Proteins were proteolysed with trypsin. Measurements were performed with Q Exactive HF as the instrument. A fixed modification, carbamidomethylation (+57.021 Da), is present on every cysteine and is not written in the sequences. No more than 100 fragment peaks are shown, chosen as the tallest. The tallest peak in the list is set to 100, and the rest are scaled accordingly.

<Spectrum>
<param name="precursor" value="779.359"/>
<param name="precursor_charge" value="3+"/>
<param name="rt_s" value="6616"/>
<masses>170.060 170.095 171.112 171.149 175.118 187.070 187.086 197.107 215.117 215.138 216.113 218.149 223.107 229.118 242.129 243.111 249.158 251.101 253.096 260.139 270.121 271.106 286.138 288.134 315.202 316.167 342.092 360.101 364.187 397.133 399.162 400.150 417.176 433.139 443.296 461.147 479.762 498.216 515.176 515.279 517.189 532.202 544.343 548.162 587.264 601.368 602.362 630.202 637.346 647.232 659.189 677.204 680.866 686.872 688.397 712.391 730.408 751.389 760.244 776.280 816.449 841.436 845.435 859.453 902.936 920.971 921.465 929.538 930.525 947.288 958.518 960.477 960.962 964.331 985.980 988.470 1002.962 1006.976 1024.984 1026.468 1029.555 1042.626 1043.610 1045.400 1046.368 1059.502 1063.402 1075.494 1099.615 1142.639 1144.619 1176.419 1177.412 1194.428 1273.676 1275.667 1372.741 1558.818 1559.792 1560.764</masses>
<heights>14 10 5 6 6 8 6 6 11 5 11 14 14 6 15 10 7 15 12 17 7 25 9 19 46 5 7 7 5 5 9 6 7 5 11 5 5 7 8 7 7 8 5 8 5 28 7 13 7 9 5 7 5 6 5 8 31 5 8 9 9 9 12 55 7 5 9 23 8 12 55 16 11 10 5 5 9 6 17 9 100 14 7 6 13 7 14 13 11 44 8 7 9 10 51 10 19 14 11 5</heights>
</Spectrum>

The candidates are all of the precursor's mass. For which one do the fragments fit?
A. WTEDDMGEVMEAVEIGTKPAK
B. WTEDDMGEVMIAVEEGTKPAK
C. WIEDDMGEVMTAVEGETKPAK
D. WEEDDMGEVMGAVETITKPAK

WTEDDMGEVMIAVEEGTKPAK, labeled B. The number of matched b and y ions is 24 for A, 29 for B, 12 for C and 5 for D.

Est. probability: 90%
Ions assigned:
- 171.112: internal AV
- 187.070: internal GE
- 218.149: y2
- 229.118: internal EV
- 260.139: a2
- 270.121: b2-H2O
- 286.138: internal GEV
- 288.134: b2
- 315.202: y3
- 316.167: internal MIA
- 342.092: internal EDD-H2O
- 360.101: internal EDD
- 399.162: b3-H2O
- 417.176: b3
- 433.139: internal DMGE
- 443.296: y4
- 461.147: internal TEDD
- 479.762: y9++
- 515.279: y10++
- 532.202: b4
- 544.343: y5
- 601.368: y6
- 637.346: y12++
- 647.232: b5
- 686.872: y13++
- 712.391: y7-H2O
- 730.408: y7
- 751.389: y14++
- 841.436: y8-H2O
- 845.435: y16++
- 859.453: y8
- 902.936: y17++
- 958.518: y9
- 964.331: b8
- 1024.984: y19++
- 1029.555: y10
- 1045.400: b9-H2O
- 1063.402: b9
- 1075.494: y20++
- 1142.639: y11
- 1176.419: b10-H2O
- 1177.412: b10-H2O 13C
- 1194.428: b10
- 1273.676: y12
- 1372.741: y13
- 1558.818: y15